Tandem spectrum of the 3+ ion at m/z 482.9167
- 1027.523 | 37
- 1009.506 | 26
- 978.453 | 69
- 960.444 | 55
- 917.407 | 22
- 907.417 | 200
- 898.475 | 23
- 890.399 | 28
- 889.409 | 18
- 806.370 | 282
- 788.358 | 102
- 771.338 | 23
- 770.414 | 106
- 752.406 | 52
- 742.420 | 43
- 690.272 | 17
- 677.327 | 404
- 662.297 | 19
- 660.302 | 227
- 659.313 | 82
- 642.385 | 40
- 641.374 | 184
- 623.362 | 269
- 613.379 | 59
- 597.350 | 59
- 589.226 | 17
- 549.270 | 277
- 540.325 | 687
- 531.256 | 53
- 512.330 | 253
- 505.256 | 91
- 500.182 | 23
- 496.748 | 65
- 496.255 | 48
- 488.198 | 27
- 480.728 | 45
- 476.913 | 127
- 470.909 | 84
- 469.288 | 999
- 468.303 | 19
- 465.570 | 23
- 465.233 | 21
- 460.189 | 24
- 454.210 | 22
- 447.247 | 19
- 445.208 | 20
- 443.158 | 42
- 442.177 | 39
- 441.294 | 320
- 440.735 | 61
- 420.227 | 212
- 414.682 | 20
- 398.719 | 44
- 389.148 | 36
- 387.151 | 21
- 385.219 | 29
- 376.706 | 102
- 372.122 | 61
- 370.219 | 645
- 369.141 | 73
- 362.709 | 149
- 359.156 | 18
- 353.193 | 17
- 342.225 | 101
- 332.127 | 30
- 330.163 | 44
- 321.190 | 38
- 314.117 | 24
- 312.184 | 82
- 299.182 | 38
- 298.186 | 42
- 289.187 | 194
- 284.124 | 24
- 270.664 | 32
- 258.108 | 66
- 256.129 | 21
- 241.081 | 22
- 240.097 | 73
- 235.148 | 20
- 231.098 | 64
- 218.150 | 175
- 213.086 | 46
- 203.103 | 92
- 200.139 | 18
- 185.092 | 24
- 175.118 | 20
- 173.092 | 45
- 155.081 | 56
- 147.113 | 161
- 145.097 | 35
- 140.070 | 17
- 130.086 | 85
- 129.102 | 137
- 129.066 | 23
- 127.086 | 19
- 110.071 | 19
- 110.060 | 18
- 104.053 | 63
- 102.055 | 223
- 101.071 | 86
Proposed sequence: RAAAVATEQEMAAK - 0.99
Mods: none; Elemental formula: C59H103N19O21S; Calculated mass: 1445.7297 Da; Error: -1.0 ppm; Protein: Flotillin-like protein FloA (floA, B2UQ16); Protein's organism: Akkermansia muciniphila; Order not fixed by the main ion series: R1-A3
Ions assigned: imm(Q) 101.07 | imm(E) 102.06 | imm(M) 104.05 | y1-H2O 129.10 | y1-NH3 130.09 | y3^2 145.10 | y1 147.11 | int. AT-H2O 155.08 | int. AT 173.09 | y2-H2O 200.14 | int. TE-CO 203.10 | int. TE-H2O 213.09 | y2 218.15 | int. TE 231.10 | b5^2 235.15 | int. EQ-H2O 240.10 | int. EQ 258.11 | b6^2 270.66 | y3 289.19 | b3 299.18 | b7-H2O^2 312.18 | int. EMA-H2O 314.12 | b7^2 321.19 | y6-H2O^2 330.16 | int. EMA 332.13 | a4 342.23 | b4-NH3 353.19 | int. TEQ 359.16 | int. EQE-H2O 369.14 | b4 370.22 | b8-H2O^2 376.71 | int. EQE 387.15 | int. QEM 389.15 | y4 420.23 | b9-H2O^2 440.74 | a5 441.29 | y8-H2O^2 445.21 | y8^2 454.21 | int. QEMA 460.19 | b5 469.29 | precursor-H2O^3 476.91 | y9-H2O^2 480.73 | int. TEQE 488.20 | b10-H2O^2 505.26 | a6 512.33 | y5-H2O 531.26 | b6 540.33 | y5 549.27 | a7 613.38 | b7-H2O 623.36 | b7 641.37 | y6-H2O 659.31 | y6-NH3 660.30 | y6 677.33 | a8 742.42 | b8-H2O 752.41 | b8 770.41 | y7-H2O 788.36 | y7 806.37 | y8-H2O 889.41 | y8-NH3 890.40 | b9 898.48 | y8 907.42 | y9-H2O 960.44 | y9 978.45 | b10-H2O 1009.51 | b10 1027.52

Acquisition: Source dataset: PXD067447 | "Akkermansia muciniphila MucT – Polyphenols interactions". Taxon: Akkermansia muciniphila ATCC BAA-835. Conditions of this sample: strain: MucT (ATCC BAA-835); material: cells; medium: basal medium; treatment: vehicle control; time: 12 h. Enzymatic digestion was performed using trypsin. MS2 spectra: HCD, acquired on Orbitrap Exploris 480.